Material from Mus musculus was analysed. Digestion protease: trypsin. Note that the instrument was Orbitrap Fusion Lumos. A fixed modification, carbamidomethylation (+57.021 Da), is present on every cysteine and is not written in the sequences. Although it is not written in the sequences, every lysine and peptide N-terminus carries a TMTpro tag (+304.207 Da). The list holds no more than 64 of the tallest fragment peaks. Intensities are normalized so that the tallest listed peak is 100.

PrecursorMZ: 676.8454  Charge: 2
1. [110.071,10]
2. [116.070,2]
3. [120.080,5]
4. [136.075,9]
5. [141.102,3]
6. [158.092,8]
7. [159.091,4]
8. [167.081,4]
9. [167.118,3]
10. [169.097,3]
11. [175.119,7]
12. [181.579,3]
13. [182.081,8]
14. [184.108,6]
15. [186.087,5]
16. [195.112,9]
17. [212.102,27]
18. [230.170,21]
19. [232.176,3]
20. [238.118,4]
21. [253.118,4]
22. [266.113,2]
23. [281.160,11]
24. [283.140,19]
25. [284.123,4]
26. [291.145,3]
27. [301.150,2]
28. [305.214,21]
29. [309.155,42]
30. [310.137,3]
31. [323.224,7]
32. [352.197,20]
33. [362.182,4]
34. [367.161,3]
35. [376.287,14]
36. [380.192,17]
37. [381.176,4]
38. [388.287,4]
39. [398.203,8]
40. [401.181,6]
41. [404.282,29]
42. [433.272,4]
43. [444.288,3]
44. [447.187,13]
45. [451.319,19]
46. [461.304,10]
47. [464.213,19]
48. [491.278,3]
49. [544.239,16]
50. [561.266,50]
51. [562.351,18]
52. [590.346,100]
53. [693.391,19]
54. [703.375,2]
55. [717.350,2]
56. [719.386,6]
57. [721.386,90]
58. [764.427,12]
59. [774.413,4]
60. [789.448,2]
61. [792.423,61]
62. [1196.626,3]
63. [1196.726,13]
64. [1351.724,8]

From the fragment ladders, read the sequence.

A neutral mass of 1351.676 Da follows from the precursor at m/z 676.8454 with charge 2+.

y series, C-terminal residue first, counted from water plus a proton (19.018):
y1 182.081: +163.063 = Y
y2 253.118: +71.037 = A
y3 367.161: +114.043 = N
y4 464.213: +97.052 = P
y5 561.266: +97.053 = P
The whole peptide (MH+) lies 791.42 above the last y ion, matching an unread stretch

b ions read from the N-terminal end; the starting point is a proton (1.007):
b1 404.282: +403.275 = V with the terminal +304.21
b2 461.304: +57.022 = G
b3 590.346: +129.042 = E
b4 721.386: +131.040 = M
b5 792.423: +71.037 = A

The spectrum matches VGEMAPPNAY, whose calculated mass is 1351.677 Da.

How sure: 0.99
Assignments:
| m/z | ion |
|---|---|
| 182.081 | y1 |
| 253.118 | y2 |
| 367.161 | y3 |
| 464.213 | y4 |
| 561.266 | y5 |
| 404.282 | b1 |
| 461.304 | b2 |
| 590.346 | b3 |
| 721.386 | b4 |
| 792.423 | b5 |
| 447.187 | y4-NH3 |
| 544.239 | y5-NH3 |
| 703.375 | b4-H2O |
| 774.413 | b5-H2O |
| 376.287 | a1 |
| 562.351 | a3 |
| 693.391 | a4 |
| 764.427 | a5 |
| 141.102 | internal-AP-CO |
| 158.092 | internal-NA-CO |
| 167.118 | internal-PP-CO |
| 169.097 | internal-AP |
| 184.108 | internal-PN-CO |
| 186.087 | internal-NA |
| 195.112 | internal-PP |
| 212.102 | internal-PN |
| 283.140 | internal-PNA |
| 309.155 | internal-PPN |
| 380.192 | internal-APPN |
| 136.075 | imm Y |
| 305.214 | cleaved tag |